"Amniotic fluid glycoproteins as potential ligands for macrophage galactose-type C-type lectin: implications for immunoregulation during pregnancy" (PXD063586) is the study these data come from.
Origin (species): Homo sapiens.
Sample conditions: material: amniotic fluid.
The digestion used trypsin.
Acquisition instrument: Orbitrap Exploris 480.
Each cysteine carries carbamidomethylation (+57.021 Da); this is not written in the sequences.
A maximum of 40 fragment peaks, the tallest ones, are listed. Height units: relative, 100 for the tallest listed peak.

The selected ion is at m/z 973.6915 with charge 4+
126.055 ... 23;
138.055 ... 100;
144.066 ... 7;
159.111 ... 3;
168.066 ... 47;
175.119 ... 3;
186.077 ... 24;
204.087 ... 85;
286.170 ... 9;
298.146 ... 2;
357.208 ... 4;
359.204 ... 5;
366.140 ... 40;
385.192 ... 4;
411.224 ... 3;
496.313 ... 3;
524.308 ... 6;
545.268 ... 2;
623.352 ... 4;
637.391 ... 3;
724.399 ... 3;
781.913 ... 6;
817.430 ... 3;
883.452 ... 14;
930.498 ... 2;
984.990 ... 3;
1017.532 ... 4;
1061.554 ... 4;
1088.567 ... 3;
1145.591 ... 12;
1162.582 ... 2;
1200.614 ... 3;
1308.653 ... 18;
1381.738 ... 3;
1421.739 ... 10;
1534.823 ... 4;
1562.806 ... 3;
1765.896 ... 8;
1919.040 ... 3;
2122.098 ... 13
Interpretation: unassigned